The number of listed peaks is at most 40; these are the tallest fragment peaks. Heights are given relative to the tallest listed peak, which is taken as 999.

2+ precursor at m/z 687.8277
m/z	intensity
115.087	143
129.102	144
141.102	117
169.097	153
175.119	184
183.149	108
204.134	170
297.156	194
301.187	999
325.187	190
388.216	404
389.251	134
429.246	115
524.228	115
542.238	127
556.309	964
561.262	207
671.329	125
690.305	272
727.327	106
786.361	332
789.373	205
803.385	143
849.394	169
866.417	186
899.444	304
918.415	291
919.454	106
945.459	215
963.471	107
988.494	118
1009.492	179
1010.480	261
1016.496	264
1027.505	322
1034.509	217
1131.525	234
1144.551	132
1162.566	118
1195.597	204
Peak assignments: {"y2": 204.134, "y6": 561.262, "y7": 690.305, "y8": 789.373, "y9": 918.415, "y12": 1131.525, "y1-H2O": 129.102}
Proposed peptides:
* SGVGGVEVEGDGQGK	90%
Modified residues: none
Elemental formula: C55H91N17O24
Calculated mass: 1373.6423 Da
Mass error: -1.0 ppm
Intensity explained: 17%
Source protein: Type 2 DNA topoisomerase 6 subunit B (top6B, A0A2K5ARN6)
Position in protein: 644-658
Protein's organism: Candidatus Nitrosocaldus
Precursor neutral mass: 1373.641 Da

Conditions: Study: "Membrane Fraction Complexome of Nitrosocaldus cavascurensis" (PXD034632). Species of origin: Candidatus Nitrosocaldus cavascurensis. Recorded for this sample: material: cell membrane fraction; medium: freshwater medium with 1 mM ammonium chloride and 1 mM pyruvate; setting: bioreactor batch culture at 68 °C, pH 7.0; extract: n-dodecyl-beta-D-maltoside solubilized membrane proteins, blue-native PAGE gel bands. Digest: trypsin. The mass spectrometer was Q Exactive HF. Charge deconvolution was applied to those fragments whose charge was readable.